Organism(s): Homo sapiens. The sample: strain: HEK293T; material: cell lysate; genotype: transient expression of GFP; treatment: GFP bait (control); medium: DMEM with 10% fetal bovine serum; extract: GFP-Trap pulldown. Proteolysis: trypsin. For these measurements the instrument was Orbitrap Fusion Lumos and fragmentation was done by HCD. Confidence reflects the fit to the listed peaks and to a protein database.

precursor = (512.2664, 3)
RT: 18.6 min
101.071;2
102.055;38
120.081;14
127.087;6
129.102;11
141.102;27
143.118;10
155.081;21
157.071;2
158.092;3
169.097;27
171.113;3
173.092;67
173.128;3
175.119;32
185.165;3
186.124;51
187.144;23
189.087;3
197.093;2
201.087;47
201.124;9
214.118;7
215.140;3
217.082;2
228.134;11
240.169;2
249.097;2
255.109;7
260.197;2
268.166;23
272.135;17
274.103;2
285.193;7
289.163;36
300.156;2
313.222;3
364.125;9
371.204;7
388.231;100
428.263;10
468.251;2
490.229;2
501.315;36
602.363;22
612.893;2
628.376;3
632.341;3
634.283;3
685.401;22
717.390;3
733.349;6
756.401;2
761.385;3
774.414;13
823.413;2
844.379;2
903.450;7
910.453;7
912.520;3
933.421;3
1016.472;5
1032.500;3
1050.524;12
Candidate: AEVK[+57.0215]FEGDTLVNR
ID confidence: strong, 90%
Molecular formula: C66H107N19O23
Precursor mass error: -0.9 ppm
Share of listed intensity explained: 69%
Bonds covered: 11 of 12
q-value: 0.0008
Taxon: Aequorea victoria
Order taken from the database: A1-E2
Explained peaks: 175.119 (y1+), 289.163 (y2+), 388.231 (y3+), 501.315 (y4+), 602.363 (y5+), 717.390 (y6+), 774.414 (y7+), 903.450 (y8+), 1050.524 (y9+), 201.087 (b2+), 300.156 (b3+), 632.341 (b5+), 761.385 (b6+), 158.092 (y1-NH3+), 272.135 (y2-NH3+), 371.204 (y3-NH3+), 756.401 (y7-H2O+), 468.251 (b4-NH3+), 1016.472 (b9-H2O+), 173.092 (a2+), 186.124 (internal VN-CO), 187.144 (internal TL-CO), 189.087 (internal DT-CO), 214.118 (internal VN), 215.140 (internal TL), 217.082 (internal DT), 274.103 (internal GDT), 285.193 (internal VK[+57.0215]), 102.055 (E immonium), 120.081 (F immonium)